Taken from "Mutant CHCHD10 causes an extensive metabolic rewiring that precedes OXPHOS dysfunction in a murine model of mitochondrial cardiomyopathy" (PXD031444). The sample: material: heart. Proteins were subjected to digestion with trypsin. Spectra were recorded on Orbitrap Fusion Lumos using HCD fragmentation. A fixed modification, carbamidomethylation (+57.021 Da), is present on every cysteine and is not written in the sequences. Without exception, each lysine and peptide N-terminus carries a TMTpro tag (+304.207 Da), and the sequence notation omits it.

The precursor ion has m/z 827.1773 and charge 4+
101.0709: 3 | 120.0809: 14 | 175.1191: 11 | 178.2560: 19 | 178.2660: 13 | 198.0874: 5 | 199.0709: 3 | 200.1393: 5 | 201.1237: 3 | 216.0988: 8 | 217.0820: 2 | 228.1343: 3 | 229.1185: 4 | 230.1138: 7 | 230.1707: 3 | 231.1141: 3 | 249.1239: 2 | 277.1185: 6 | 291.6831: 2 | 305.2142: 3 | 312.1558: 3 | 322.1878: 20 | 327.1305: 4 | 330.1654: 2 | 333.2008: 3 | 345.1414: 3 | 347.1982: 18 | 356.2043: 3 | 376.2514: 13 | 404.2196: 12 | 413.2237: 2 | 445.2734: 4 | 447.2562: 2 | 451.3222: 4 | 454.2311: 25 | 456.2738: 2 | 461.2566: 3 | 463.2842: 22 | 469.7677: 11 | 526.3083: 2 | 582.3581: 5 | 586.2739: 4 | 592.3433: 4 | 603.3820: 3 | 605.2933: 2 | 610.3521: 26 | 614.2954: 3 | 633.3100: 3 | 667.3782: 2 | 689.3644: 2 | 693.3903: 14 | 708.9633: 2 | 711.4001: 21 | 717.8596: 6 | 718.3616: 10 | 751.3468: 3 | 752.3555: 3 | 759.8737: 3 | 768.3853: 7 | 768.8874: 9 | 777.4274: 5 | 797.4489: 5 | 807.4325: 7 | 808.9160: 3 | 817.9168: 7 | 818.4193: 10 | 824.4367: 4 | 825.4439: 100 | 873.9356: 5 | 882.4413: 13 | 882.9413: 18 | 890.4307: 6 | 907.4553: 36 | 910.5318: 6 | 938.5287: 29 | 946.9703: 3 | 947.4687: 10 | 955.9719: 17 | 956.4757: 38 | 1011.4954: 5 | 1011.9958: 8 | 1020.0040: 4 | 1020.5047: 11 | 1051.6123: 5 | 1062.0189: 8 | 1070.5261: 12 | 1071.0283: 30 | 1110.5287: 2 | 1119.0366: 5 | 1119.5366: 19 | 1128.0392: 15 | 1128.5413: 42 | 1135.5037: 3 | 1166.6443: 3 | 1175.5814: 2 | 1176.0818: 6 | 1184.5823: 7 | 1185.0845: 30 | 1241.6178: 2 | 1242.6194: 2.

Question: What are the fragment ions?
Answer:
- y1+ +R, 175.1191
- y2+ +F, 322.1878
- y4+ +YE, 614.2954
- y6+ +HR, 907.4553
- y6++, 454.2311
- y11++, 717.8596
- y12++ +T, 768.3853
- y13++ +V, 817.9168
- y14++ +E, 882.4413
- y15++ +F, 955.9719
- y16++ +Q, 1020.0040
- y17++ +T, 1070.5261
- y18++ +D, 1128.0392
- y19++ +I, 1184.5823
- b1+ +A, 376.2514
- b2+ +S, 463.2842
- b3+ +F, 610.3521
- b4+ +T, 711.4001
- b5+ +N, 825.4439
- b6+ +I, 938.5287
- b7+ +I, 1051.6123
- b8+ +D, 1166.6443
- y6-NH3+, 890.4307
- y12-NH3++, 759.8737
- y13-H2O++, 808.9160
- y15-H2O++, 946.9703
- y15-NH3++, 947.4687
- y16-NH3++, 1011.4954
- y17-NH3++, 1062.0189
- y18-H2O++, 1119.0366
- y18-NH3++, 1119.5366
- y19-H2O++, 1175.5814
- b2-H2O+, 445.2734
- b3-H2O+, 592.3433
- b4-H2O+, 693.3903
- b5-H2O+, 807.4325
- a3+, 582.3581
- a5+, 797.4489
- a6+, 910.5318
- internal TN-H2O, 198.0874
- internal DT-H2O, 199.0709
- internal NI-CO, 200.1393
- internal VT, 201.1237
- internal TN, 216.0988
- internal DT, 217.0820
- internal NI, 228.1343
- internal ID, 229.1185
- internal TQ, 230.1138
- internal FT-H2O, 231.1141
- internal FT, 249.1239
- internal FE, 277.1185
- internal IDT-H2O, 312.1558
- internal DTQ-H2O, 327.1305
- internal IDT, 330.1654
- internal DTQ, 345.1414
- internal HRYE, 586.2739
- imm. Q, 101.0709
- imm. F, 120.0809
- cleaved tag, 305.2142
- y12++ iso1, 768.8874
- y13++ iso1, 818.4193
- y14++ iso1, 882.9413
- y15++ iso1, 956.4757
- y16-NH3++ iso1, 1011.9958
- y17++ iso1, 1071.0283
- y19-H2O++ iso1, 1176.0818

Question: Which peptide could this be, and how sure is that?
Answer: ASFTNIIDTQFEVTGLLEDHRYEFR
Probability: 0.99